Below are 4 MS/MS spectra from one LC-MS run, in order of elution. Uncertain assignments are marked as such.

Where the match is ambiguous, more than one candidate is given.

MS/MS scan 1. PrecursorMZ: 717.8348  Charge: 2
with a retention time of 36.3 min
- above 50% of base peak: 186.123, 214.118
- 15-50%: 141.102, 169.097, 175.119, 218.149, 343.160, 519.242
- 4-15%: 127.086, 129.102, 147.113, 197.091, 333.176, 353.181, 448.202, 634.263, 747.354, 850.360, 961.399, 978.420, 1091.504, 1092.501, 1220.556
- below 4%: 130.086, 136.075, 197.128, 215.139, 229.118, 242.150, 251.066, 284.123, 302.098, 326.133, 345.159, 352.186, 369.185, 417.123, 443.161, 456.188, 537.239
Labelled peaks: 186.12 a2, 214.12 b2, 343.16 b3, 519.24 y5, 218.15 y2, 850.36 y8, 129.10 y1-H2O, 333.18 y3, 961.40 y9-NH3, 634.26 y6, 1220.56 y11, 1092.50 y10 isotope, 747.35 y7, 1091.50 y10, 448.20 y4, 197.09 b2-NH3, 147.11 y1, 978.42 y9, 130.09 y1-NH3, 326.13 b3-NH3, 229.12 int VE, 302.10 int DAD, 242.15 int LQ, 345.16 int LQC, 417.12 int DADD
Match: NVELQCLDADDAK with an M+1 precursor
Estimated probability: 0.99
Molecular formula: C58H96N16O24S
Explained intensity: 76%
Order not fixed by the main ion series: N1-V2

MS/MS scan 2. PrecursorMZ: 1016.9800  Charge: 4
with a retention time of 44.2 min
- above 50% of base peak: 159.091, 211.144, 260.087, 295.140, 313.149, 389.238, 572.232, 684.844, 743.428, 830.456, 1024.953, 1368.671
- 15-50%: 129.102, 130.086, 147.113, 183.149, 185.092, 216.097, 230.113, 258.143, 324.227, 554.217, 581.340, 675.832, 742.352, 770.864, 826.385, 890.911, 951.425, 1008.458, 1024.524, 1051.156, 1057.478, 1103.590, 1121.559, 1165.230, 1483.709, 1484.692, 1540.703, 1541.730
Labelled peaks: 313.15 int PSQ, 743.43 y7, 684.84 y14(2+), 211.14 int PL, 295.14 int PSQ-H2O, 830.46 y8, 572.23 b6, 389.24 y3, 1368.67 y14, 260.09 b3, 185.09 int PS, 147.11 y1, 230.11 int TQ, 183.15 int PL-CO, 324.23 int PLL, 554.22 b6-H2O, 770.86 y16(2+), 130.09 y1-NH3, 826.39 y17-NH3(2+), 258.14 y2-H2O, 129.10 y1-H2O, 1483.71 y15, 216.10 int SQ, 742.35 y15(2+), 675.83 y14-H2O(2+)
Match: SGDPSQPLLPQHSSLETQLFCEQGDGGTEGHSPSGILEK with an M+2 precursor
Estimated probability: 0.45
Runners-up: SGDPSQPLLPQHSSLETQLFCEQ(+0.98)GDGGTEGHSPSGILEK with an M+1 precursor (confidence 0.40)

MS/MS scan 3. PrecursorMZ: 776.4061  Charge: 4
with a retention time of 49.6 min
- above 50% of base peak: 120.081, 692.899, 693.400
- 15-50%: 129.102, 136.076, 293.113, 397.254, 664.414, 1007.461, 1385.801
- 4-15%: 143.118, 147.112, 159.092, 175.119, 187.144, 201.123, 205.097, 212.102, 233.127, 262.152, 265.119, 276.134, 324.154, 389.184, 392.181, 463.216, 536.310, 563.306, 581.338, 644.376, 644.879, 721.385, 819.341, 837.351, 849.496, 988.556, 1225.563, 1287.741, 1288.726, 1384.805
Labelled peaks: 693.40 y13(2+) isotope, 692.90 y13(2+), 120.08 imm. F, 136.08 imm. Y, 293.11 int YE, 129.10 y1-H2O, 664.41 y6, 1007.46 b9, 397.25 y3, 1385.80 y13 isotope, 849.50 y8, 1384.81 y13, 392.18 int VYE, 1287.74 y12, 205.10 b2, 837.35 b7, 644.88 y12(2+) isotope, 324.15 int PPE, 265.12 int YE-CO, 644.38 y12(2+), 1225.56 b11, 536.31 int PPELV, 819.34 b7-H2O, 276.13 int GFA, 147.11 y1, 463.22 int AVYE
Match: FGRDMETIGFAVYEVPPELVGQPAVHLK with an M+3 precursor
Estimated probability: 0.90
Molecular formula: C143H219N35O40S
Explained intensity: 83%
Order not fixed by the main ion series: F1-G2, R3-T7, I8-G9, F10-A11, V12-V15, P17-V20, G21-Q22, P23-V25, H26-L27

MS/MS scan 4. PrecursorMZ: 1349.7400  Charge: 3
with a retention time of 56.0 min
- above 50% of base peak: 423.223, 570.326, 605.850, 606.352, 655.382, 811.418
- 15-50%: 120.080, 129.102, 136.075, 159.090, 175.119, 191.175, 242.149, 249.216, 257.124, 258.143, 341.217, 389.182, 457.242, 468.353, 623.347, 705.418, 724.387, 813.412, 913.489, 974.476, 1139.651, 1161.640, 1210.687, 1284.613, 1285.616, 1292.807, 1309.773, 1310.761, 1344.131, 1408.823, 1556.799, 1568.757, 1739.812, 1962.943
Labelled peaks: 606.35 b11(2+) isotope, 811.42 y7, 605.85 b11(2+), 570.33 b10(2+), 655.38 b12(2+), 423.22 y3, 136.08 imm. Y, 1210.69 b11, 1408.82 b13, 1285.62 y10 isotope, 1139.65 b10, 1284.61 y10, 724.39 y6, 1568.76 y13, 129.10 y1-H2O, 457.24 b8(2+), 120.08 imm. F, 1309.77 b12, 913.49 b8, 341.22 int VLQ, 974.48 y8, 242.15 int LQ, 258.14 y2-H2O, 623.35 y5, 257.12 int QQ
Match: SPAYRQPILIAVVLQLSQQLSGINAVFYYSTSIFEK with an M+3 precursor
Estimated probability: 0.85
Molecular formula: C189H295N45O53
Explained intensity: 73%
Order not fixed by the main ion series: S1-I8, L14-I23, N24-V26, F27-Y28, S32-I33, F34-K36

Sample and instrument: Digested with trypsin. Mass spectrometer: Q Exactive HF.